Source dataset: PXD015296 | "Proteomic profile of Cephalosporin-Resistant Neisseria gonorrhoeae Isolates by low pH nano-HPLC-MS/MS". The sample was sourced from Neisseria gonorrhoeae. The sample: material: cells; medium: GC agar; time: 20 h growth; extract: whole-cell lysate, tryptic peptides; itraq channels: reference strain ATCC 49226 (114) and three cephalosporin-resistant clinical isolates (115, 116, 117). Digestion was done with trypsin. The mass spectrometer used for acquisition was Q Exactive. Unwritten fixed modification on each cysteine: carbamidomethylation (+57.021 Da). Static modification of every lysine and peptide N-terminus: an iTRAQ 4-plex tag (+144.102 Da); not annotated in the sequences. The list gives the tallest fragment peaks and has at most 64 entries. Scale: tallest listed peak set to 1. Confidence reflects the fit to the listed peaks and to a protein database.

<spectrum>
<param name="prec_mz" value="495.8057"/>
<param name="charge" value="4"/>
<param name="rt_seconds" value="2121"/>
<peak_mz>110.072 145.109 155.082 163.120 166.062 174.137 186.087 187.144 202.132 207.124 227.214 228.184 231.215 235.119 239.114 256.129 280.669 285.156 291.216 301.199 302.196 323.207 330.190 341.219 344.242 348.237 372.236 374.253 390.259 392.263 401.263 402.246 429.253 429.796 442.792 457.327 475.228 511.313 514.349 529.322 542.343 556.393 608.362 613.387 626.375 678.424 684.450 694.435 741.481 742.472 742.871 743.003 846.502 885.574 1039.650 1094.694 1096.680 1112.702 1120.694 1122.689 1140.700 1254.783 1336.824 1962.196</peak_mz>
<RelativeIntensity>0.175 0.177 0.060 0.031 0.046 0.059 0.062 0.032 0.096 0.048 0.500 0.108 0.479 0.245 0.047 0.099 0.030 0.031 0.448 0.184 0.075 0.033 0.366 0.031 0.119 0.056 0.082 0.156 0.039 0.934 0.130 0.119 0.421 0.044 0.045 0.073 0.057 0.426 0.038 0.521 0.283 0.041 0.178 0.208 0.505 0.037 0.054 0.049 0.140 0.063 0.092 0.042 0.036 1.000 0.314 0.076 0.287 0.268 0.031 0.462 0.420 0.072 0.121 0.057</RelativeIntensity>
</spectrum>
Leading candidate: GQVLAKPGTITPHTK
Confidence: 99%
Not ruled out: none
PTMs: only the fixed ones; Elemental formula: C81[13C]9H154N23[15N]3O23; Calculated mass: 1979.1893 Da; Error: +2.2 ppm; Explained intensity: 68%; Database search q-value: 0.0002; Source protein: Elongation factor Tu (tuf1, Q5F5Q8); Residues: 290-304; Protein's organism: Neisseria gonorrhoeae; Measured neutral mass: 1979.194 Da
Identified fragments: y1 +K (291.216), y2 +T (392.263), y3 +H (529.322), y4 +P (626.375), b1 +G (202.132), b2 +Q (330.190), b4 +VL (542.343), b6 +AK (885.574), b8 +PG (1039.650), b9 +T (1140.700), y2-H2O (374.253), y3-H2O (511.313), y4-H2O (608.362), b9-H2O (1122.689), b11-H2O (1336.824), a1 (174.137), a2 (302.196), a3 (401.263), a4 (514.349), a9 (1112.702), int PG (155.082), int PH-CO (207.124), int PH (235.119), int HT (239.114), int PGT (256.129), int QVL (341.219), int AK (344.242), int LAK (457.327), int VLAK (556.393), imm(H) (110.072), whole tag (145.109)